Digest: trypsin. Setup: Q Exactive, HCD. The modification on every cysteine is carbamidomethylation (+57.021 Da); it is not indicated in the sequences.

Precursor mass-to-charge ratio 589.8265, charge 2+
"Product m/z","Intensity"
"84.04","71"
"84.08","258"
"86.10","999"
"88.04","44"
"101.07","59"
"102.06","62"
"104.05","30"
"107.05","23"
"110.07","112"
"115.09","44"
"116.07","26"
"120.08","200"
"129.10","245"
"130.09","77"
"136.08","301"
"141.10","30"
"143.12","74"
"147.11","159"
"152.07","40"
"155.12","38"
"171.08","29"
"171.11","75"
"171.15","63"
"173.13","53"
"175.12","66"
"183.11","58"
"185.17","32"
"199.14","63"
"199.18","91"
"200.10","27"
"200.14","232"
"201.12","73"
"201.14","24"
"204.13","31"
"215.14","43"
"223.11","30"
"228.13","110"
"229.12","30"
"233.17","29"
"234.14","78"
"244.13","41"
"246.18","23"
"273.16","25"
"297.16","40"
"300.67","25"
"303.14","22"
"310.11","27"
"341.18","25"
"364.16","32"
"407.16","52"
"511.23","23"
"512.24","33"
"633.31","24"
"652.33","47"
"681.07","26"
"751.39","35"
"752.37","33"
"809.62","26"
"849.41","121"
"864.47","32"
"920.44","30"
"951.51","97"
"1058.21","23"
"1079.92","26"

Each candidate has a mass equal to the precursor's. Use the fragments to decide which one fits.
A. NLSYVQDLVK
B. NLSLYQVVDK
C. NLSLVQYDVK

C = NLSLVQYDVK. b and y ion matches: 5 for A, 5 for B and 7 for C.

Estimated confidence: high
Labelled peaks: Imm-L/I 86.10, Imm-Y 136.08, Imm-K-17 84.08, y1-18 129.10, a2 200.14, y1 147.11, b2 228.13, y8 951.51, y1-17 130.09, int. LS 201.12, Imm-Q-17 84.04, Imm-Q 101.07, int. LS-18 183.11, int. LS-28 173.13, int. QYD 407.16, y5 652.33, Imm-D 88.04, b3-18 297.16, y6 751.39, y7 864.47, a2 M+1 201.14, y2 246.18